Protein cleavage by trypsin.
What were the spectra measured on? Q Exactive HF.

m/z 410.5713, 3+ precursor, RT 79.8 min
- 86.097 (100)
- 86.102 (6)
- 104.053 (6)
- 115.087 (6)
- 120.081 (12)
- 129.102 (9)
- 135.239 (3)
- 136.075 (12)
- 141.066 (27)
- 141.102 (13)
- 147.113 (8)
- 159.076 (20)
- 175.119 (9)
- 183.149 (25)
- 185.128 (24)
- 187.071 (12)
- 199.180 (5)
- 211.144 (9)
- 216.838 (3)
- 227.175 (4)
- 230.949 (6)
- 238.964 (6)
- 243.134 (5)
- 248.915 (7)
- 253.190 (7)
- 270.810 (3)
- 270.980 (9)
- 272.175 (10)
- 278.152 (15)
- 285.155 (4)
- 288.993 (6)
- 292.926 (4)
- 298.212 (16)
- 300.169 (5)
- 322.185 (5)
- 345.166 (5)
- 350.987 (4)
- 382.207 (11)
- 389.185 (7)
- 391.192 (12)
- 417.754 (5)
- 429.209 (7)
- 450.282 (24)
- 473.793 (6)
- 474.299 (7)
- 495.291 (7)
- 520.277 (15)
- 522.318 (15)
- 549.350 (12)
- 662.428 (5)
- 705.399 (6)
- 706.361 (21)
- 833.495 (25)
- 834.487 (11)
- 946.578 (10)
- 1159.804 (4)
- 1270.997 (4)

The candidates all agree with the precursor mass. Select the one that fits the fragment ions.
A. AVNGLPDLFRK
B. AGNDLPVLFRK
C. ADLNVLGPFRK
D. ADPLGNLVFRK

D; ADPLGNLVFRK. Looking at matched b and y ions, we get 3 for A, 3 for B, 4 for C and 9 for D.

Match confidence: almost certain
Ion assignments: 86.097 -> L/I immonium | 120.081 -> F immonium | 129.102 -> y1-H2O | 147.113 -> y1 | 159.076 -> a2 | 187.071 -> b2 | 285.155 -> internal-LGN | 382.207 -> internal-PLGN | 450.282 -> y3 | 473.793 -> y8++ | 474.299 -> y8++ iso1 | 495.291 -> internal-PLGNL | 522.318 -> y9++ | 549.350 -> y4 | 662.428 -> y5 | 833.495 -> y7 | 946.578 -> y8